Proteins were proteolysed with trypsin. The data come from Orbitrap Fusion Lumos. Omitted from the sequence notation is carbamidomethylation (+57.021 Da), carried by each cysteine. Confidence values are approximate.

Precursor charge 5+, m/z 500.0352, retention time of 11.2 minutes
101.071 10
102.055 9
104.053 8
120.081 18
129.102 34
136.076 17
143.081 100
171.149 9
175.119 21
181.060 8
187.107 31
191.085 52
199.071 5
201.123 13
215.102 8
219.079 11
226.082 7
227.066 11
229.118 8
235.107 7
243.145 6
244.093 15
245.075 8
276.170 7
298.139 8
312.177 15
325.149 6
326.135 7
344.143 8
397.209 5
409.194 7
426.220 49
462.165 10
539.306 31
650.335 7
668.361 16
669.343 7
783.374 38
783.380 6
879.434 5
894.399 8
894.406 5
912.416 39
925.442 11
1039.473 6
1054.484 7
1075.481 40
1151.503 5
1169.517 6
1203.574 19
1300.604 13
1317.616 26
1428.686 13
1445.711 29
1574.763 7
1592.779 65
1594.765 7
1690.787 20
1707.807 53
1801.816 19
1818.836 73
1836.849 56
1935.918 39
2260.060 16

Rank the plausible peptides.
- SMQDVVEDFKNKYEDEINHR (0.99)

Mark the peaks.
101.071 -> immonium Q; 102.055 -> immonium E; 104.053 -> immonium M; 120.081 -> immonium F; 136.076 -> immonium Y; 175.119 -> y1; 187.107 -> int. DV-CO; 191.085 -> a2; 201.123 -> int. VE-CO; 215.102 -> int. DV; 219.079 -> b2; 227.066 -> int. ED-H2O; 229.118 -> int. VE; 243.145 -> int. KN; 244.093 -> int. QD; 245.075 -> int. ED; 276.170 -> int. FK; 312.177 -> y2; 326.135 -> int. VED-H2O; 344.143 -> int. VED; 409.194 -> y3-NH3; 426.220 -> y3; 462.165 -> b4; 539.306 -> y4; 650.335 -> y5-H2O; 783.374 -> y6; 894.406 -> y7-H2O; 912.416 -> y7; 1075.481 -> y8; 1203.574 -> y9; 1317.616 -> y10; 1428.686 -> y11-NH3; 1445.711 -> y11; 1574.763 -> y12-H2O; 1592.779 -> y12; 1690.787 -> y13-NH3; 1707.807 -> y13; 1818.836 -> y14-H2O; 1836.849 -> y14; 1935.918 -> y15; 2260.060 -> y18-H2O

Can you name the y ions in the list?
y1, y2, y3, y4, y6, y7, y8, y9, y10, y11, y12, y13, y14 and y15.